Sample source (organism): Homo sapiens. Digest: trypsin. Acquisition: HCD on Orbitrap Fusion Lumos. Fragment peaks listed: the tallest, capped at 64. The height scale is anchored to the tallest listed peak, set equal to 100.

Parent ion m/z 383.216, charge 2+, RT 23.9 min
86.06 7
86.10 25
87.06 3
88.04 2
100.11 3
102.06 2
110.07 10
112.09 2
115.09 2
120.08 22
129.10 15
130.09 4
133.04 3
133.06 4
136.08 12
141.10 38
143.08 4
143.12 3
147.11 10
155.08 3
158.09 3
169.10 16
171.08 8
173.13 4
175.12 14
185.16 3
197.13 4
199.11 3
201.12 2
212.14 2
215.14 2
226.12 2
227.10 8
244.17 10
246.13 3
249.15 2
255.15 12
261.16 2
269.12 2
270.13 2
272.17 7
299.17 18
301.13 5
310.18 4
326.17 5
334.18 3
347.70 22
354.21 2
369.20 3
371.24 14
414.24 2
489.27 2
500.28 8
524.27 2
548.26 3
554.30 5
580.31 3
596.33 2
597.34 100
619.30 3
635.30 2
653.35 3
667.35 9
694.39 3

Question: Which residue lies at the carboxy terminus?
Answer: Arginine (R).

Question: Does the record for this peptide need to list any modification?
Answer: No, none.

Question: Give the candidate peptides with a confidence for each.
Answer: APPEVPR
How sure: 0.99

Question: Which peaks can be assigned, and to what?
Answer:
102.06  Imm-E
112.09  Imm-R-NH3
141.10  a2
158.09  y1-NH3
169.10  b2
175.12  y1
197.13  internal-VP
199.11  internal-PE-CO
227.10  internal-PE
255.15  y2-NH3
272.17  y2
299.17  y5^2
326.17  internal-PEV
347.70  y6^2
354.21  y3-NH3
371.24  y3
500.28  y4
580.31  y5-NH3
597.34  y5
694.39  y6